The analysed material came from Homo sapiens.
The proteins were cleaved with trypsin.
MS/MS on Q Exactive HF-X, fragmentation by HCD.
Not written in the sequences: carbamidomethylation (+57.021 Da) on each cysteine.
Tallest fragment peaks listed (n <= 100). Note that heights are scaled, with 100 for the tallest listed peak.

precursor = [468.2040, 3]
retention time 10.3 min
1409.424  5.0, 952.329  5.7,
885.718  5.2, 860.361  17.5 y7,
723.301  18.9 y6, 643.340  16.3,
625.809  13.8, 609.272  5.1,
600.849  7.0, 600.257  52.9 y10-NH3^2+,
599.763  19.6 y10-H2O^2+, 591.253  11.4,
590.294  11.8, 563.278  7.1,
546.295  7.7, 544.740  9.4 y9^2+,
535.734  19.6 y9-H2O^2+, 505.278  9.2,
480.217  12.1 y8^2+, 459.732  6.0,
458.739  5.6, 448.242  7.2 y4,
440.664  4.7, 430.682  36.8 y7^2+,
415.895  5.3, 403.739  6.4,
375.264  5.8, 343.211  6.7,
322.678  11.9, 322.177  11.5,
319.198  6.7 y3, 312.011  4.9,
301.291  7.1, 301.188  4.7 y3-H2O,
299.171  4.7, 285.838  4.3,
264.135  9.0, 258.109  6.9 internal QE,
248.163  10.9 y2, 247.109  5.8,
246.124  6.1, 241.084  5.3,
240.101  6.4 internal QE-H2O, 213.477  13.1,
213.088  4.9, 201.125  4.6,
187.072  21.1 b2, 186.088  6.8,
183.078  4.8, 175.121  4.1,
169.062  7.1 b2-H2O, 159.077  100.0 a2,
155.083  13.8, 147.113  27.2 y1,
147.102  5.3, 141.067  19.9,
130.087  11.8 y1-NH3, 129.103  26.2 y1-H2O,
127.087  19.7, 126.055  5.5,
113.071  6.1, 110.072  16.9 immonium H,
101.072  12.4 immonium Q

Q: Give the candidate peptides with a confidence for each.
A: DAQEVHCDEATK
Confidence: 99%

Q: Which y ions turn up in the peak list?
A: y1, y2, y3, y4, y6, y7, y8 and y9.